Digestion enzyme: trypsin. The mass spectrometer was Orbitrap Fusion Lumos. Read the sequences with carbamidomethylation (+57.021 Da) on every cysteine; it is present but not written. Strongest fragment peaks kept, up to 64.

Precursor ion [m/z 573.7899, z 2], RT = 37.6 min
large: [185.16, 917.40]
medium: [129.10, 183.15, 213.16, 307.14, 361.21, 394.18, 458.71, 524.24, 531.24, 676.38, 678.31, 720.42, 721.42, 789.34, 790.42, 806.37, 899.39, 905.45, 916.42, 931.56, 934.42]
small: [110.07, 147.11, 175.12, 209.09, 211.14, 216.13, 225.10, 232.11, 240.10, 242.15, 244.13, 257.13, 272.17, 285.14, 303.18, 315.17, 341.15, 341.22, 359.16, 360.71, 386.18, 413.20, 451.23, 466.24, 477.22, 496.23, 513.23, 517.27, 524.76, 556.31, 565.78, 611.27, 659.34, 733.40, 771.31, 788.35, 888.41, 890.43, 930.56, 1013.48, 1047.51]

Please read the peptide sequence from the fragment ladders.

The precursor appears at m/z 573.7899 with charge 2+; its neutral mass is 1145.565 Da.

y series read C-terminus first; origin at water plus a proton (19.018):
y1 147.11: +128.09 = K
y2 307.14: +160.03 = C(+57.02)
y3 394.18: +87.04 = S
y4 531.24: +137.06 = H
y5 678.31: +147.07 = F
y6 806.37: +128.06 = Q
y7 934.42: +128.05 = Q
y8 1047.51: +113.09 = L/I
From the final y ion to the whole peptide (MH+): 99.06 = V

b series, reading in from the N-terminus, initial value a proton (1.007):
b2 213.16: +212.15 = a mass that would fit L/I + V
b3 341.22: +128.06 = Q

VIQQFHSCK matches; calculated mass 1145.565 Da. The steps do not tell L from I, so the letters chosen there are not shown by the ladders.

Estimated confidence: high, 99%
Interpreted peaks:
mz,ion
129.10,y1-H2O
147.11,y1
185.16,a2
213.16,b2
225.10,int(HS)
242.15,int(IQ)
257.13,int(QQ)
285.14,int(FH)
307.14,y2
341.22,b3
394.18,y3
413.20,int(QFH)
458.71,y7-H2O²⁺
513.23,y4-H2O
531.24,y4
678.31,y5
788.35,y6-H2O
789.34,y6-NH3
806.37,y6
916.42,y7-H2O
917.40,y7-NH3
934.42,y7
1047.51,y8